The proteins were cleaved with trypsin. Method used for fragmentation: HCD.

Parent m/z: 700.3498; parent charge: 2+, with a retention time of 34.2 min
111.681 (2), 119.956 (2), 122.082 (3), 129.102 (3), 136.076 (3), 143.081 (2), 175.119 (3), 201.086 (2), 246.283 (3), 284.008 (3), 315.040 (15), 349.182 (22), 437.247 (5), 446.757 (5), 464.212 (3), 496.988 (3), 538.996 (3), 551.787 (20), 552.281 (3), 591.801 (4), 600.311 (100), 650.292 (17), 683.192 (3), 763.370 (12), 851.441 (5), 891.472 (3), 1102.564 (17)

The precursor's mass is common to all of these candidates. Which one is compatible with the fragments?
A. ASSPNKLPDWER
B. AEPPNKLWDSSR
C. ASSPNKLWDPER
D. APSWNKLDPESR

Answer: B

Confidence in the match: 0.99
Assigned peaks: 175.119 [y(1) +R] | 349.182 [y(3) +SS] | 464.212 [y(4) +D] | 650.292 [y(5) +W] | 763.370 [y(6) +L] | 891.472 [y(7) +K] | 1102.564 [y(9) +PN] | 551.787 [y(9)(2+)] | 600.311 [y(10)(2+) +P] | 201.086 [b(2) +AE] | 591.801 [y(10)-NH3(2+)] | 437.247 [internal-PPNK]